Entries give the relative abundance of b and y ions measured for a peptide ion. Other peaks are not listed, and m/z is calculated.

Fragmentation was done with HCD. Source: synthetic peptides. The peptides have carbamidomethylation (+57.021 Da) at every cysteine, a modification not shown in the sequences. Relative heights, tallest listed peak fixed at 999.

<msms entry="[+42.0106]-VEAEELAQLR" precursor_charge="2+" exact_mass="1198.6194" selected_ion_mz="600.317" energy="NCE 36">
<mass>175.12 271.13 288.20 300.70 342.17 416.26 471.21 487.30 600.25 600.38 713.34 729.43 858.47 929.51 1058.55</mass>
<rel_int>370 979 290 10 549 470 270 999 120 859 20 829 679 559 150</rel_int>
<annotation>"y(1)" "b(2)" "y(2)" "y(5)^2" "b(3)" "y(3)" "b(4)" "y(4)" "b(5)" "y(5)" "b(6)" "y(6)" "y(7)" "y(8)" "y(9)"</annotation>
</msms>

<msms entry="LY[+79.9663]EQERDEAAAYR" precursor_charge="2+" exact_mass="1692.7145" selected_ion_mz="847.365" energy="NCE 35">
<mass>175.12 357.12 409.22 476.24 480.26 551.29 604.79 607.74 669.31 680.34 795.36 1014.39 1143.44 1214.47 1356.55</mass>
<rel_int>999 370 150 280 140 490 410 290 130 599 340 160 130 120 120</rel_int>
<annotation>"y(1)" "b(2)" "y(3)" "y(8)^2" "y(4)" "y(5)" "y(10)^2" "b(9)^2" "y(11)^2" "y(6)" "y(7)" "b(7)" "b(8)" "b(9)" "b(11)"</annotation>
</msms>

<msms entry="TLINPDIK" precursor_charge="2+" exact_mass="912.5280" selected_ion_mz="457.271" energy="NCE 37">
<mass>147.11 215.14 260.20 328.22 375.22 472.28 586.32 699.40 812.49</mass>
<rel_int>290 579 999 20 140 999 260 220 20</rel_int>
<annotation>"y(1)" "b(2)" "y(2)" "b(3)" "y(3)" "y(4)" "y(5)" "y(6)" "y(7)"</annotation>
</msms>

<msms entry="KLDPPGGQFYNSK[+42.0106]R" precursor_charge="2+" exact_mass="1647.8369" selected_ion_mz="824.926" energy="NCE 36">
<mass>175.12 242.19 345.22 357.21 432.26 546.30 598.30 646.82 709.36 856.43 984.49 1041.51 1098.53 1195.59 1292.64 1407.67</mass>
<rel_int>140 30 20 190 60 120 380 999 200 210 50 140 360 779 989 20</rel_int>
<annotation>"y(1)" "b(2)" "y(2)" "b(3)" "y(3)" "y(4)" "y(10)^2" "y(11)^2" "y(5)" "y(6)" "y(7)" "y(8)" "y(9)" "y(10)" "y(11)" "y(12)"</annotation>
</msms>

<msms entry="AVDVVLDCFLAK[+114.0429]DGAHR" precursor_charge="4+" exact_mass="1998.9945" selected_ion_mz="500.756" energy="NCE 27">
<mass>171.11 175.12 220.62 286.14 312.18 327.85 383.21 385.21 399.20 430.21 434.72 440.24 484.28 491.26 506.25 539.27 555.26 564.80 597.36 644.81 702.33 712.39 758.87 797.40 808.40 809.40 857.94 868.44 872.42 981.52 1128.59</mass>
<rel_int>300 80 20 240 60 10 30 180 90 50 260 150 120 320 100 110 190 210 30 310 819 40 999 130 769 260 20 200 30 80 40</rel_int>
<annotation>"b(2)" "y(1)" "y(4)^2" "b(3)" "y(2)" "y(8)^3" "y(3)" "b(4)" "y(6)^2" "y(10)^3" "y(7)^2" "y(4)" "b(5)" "y(8)^2" "y(12)^3" "y(13)^3" "y(5)" "y(9)^2" "b(6)" "y(10)^2" "y(11)^2" "b(7)" "y(12)^2" "y(6)" "y(13)^2" "b(14)^2" "y(14)^2" "y(7)" "b(8)" "y(8)" "y(9)"</annotation>
</msms>

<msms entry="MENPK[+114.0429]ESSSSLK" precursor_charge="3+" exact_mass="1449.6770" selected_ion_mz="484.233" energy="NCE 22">
<mass>147.11 261.09 304.67 347.23 357.67 375.13 422.19 434.26 465.70 490.26 521.29 538.78 595.80 608.33 660.33 714.32 737.37</mass>
<rel_int>70 340 40 30 549 330 160 70 60 50 160 999 929 539 539 40 999</rel_int>
<annotation>"y(1)" "b(2)" "y(6)^2" "y(3)" "b(5)^2" "b(3)" "b(6)^2" "y(4)" "b(7)^2" "y(8)^2" "y(5)" "y(9)^2" "y(10)^2" "y(6)" "y(11)^2" "b(5)" "y(7)"</annotation>
</msms>

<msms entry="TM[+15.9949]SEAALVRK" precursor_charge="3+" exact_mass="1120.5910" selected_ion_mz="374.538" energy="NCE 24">
<mass>147.11 201.64 249.09 258.19 293.71 303.21 329.22 336.12 393.75 402.28 437.26 465.16 510.78 515.37 536.20 586.40 607.24 657.44 786.48 873.52</mass>
<rel_int>139 14 97 111 69 83 111 14 55 375 999 69 444 361 111 166 69 208 14 14</rel_int>
<annotation>"y(1)" "y(3)^2" "b(2)" "y(4)^2" "y(5)^2" "y(2)" "y(6)^2" "b(3)" "y(7)^2" "y(3)" "y(8)^2" "b(4)" "y(9)^2" "y(4)" "b(5)" "y(5)" "b(6)" "y(6)" "y(7)" "y(8)"</annotation>
</msms>

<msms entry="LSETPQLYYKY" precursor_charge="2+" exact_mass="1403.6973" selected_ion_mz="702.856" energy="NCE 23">
<mass>182.08 201.12 310.18 330.17 431.21 473.24 487.75 538.28 602.80 612.32 636.30 646.31 656.33 749.39 769.41 877.45 932.47 974.50 1075.55 1095.54 1204.59 1223.63 1291.62</mass>
<rel_int>50 240 320 100 320 190 150 50 50 30 180 40 50 80 80 30 120 999 300 150 280 20 220</rel_int>
<annotation>"y(1)" "b(2)" "y(2)" "b(3)" "b(4)" "y(3)" "y(7)^2" "y(8)^2" "y(9)^2" "b(10)^2" "y(4)" "y(10)^2" "b(6)" "y(5)" "b(7)" "y(6)" "b(8)" "y(7)" "y(8)" "b(9)" "y(9)" "b(10)" "y(10)"</annotation>
</msms>

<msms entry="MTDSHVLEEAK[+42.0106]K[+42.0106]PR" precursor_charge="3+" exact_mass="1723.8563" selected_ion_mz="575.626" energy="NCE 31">
<mass>175.12 221.64 233.10 272.17 286.61 306.70 336.14 342.21 392.69 442.28 457.21 521.73 572.21 612.38 645.86 671.28 683.42 689.38 746.89 784.37 797.42 812.46 913.41 941.51 1042.45 1054.59 1113.49 1153.66 1283.59</mass>
<rel_int>120 50 160 889 20 150 100 140 30 959 50 20 200 999 190 410 809 210 220 220 749 649 240 629 230 919 140 350 80</rel_int>
<annotation>"y(1)" "y(3)^2" "b(2)" "y(2)" "b(5)^2" "y(4)^2" "b(6)^2" "y(5)^2" "b(7)^2" "y(3)" "b(8)^2" "b(9)^2" "b(5)" "y(4)" "y(10)^2" "b(6)" "y(5)" "y(11)^2" "y(12)^2" "b(7)" "y(13)^2" "y(6)" "b(8)" "y(7)" "b(9)" "y(8)" "b(10)" "y(9)" "b(11)"</annotation>
</msms>